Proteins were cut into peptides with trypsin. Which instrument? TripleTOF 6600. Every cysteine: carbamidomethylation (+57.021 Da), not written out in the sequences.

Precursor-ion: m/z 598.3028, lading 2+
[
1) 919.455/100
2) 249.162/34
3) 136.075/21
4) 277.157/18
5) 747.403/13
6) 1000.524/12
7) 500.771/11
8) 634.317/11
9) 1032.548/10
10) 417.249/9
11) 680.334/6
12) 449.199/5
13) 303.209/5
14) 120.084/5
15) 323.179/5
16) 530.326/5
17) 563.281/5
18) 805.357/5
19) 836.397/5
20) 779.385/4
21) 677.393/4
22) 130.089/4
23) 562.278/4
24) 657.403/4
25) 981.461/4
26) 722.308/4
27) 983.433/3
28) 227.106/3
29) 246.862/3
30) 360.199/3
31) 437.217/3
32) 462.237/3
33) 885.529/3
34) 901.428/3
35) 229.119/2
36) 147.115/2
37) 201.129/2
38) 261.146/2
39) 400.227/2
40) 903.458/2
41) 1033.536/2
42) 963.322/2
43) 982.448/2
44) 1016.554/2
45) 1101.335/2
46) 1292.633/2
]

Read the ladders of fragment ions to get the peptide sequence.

The neutral mass of the precursor (m/z 598.3028, 2+) is 1194.591 Da.

y ladder as read from the C-terminus, with water plus a proton (19.018) as the base:
y1 147.115: +128.097 = K
y3 462.237: +315.122 = a gap (could be E + W, in either order)
y4 563.281: +101.044 = T
y5 634.317: +71.036 = A
y6 747.403: +113.086 = L/I
y8 919.455: +172.052 = a gap (could be D + G, in either order)
y9 1032.548: +113.093 = L/I
Gap between the last y ion and the whole peptide (MH+): 163.05 = Y

b series, read from the N-terminus, starting from a proton (1.007):
b2 277.157: +276.150 = a gap (could be L/I + Y, in either order)
b4 449.199: +172.042 = a gap (could be D + G, in either order)
b5 562.278: +113.079 = L/I

The steps fix YL<gap 172.042>LAT<gap 315.122>K, where a mass stands for residues that they leave open. I and L are not distinguished.

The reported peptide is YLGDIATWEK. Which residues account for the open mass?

172.042 = GD (calculated 172.048)
315.122 = WE (calculated 315.122)
Its calculated mass is 1194.592 Da, and the precursor gives 1194.591.

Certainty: 99%
Fragment matches:
147.115 → y1
462.237 → y3
563.281 → y4
634.317 → y5
747.403 → y6
919.455 → y8
1032.548 → y9
277.157 → b2
449.199 → b4
562.278 → b5
130.089 → y1-NH3
901.428 → y8-H2O
249.162 → a2
229.119 → int DI
136.075 → imm Y